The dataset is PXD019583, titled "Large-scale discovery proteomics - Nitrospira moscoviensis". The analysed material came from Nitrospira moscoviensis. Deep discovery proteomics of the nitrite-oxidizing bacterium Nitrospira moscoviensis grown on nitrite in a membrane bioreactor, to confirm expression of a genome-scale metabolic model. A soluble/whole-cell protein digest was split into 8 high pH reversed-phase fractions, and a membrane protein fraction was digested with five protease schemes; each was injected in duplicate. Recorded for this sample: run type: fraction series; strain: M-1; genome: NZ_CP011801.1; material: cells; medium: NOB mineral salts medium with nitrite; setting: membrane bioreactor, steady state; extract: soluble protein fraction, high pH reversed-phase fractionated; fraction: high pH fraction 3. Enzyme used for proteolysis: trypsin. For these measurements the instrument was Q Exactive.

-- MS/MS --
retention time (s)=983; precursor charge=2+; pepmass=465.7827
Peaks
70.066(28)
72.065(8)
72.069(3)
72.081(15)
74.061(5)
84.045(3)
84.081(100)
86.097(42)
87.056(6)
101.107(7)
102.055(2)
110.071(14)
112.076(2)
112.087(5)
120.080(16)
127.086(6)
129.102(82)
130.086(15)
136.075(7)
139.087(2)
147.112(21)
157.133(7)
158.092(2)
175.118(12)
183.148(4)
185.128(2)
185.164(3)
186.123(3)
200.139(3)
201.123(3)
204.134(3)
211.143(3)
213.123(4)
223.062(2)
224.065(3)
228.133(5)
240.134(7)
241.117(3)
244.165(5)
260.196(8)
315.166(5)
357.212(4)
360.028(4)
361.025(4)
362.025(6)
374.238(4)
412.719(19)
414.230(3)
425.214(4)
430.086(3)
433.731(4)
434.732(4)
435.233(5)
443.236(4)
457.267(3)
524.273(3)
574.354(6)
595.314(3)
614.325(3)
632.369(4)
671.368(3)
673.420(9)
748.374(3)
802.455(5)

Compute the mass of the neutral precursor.
The value is 929.551 Da, the product of (m/z − 1.00728) and 2.

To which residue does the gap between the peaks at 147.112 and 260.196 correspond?
They sit 113.084 apart, and that matches leucine or isoleucine (L/I) (residue mass 113.084).

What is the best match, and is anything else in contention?
KEVSLNIK
ID confidence: 99%
Runners-up: -

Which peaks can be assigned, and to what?
147.112 (y1 +K); 260.196 (y2 +I); 374.238 (y3 +N); 244.165 (y4^2+ +L); 574.354 (y5 +S); 673.420 (y6 +V); 357.212 (b3 +KEV); 671.368 (b6 +SLN); 129.102 (y1-H2O); 130.086 (y1-NH3); 240.134 (b2-H2O); 241.117 (b2-NH3); 101.107 (a1); 457.267 (p-NH3^2+); 315.166 (int SLN); 414.230 (int VSLN); 72.081 (V immonium); 84.045 (E-H2O immonium); 84.081 (K-NH3 immonium); 86.097 (L/I immonium); 87.056 (N immonium); 102.055 (E immonium)

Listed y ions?
y1, y2, y3, y4, y5 and y6.

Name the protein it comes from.
Small ribosomal subunit protein uS13 (rpsM, A0A0K2G9N0), residues 72 to 79.

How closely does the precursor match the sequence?
From the calculated m/z, 465.7846, an error of -4.0 ppm follows.

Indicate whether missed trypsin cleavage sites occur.
The peptide has 1, after K1.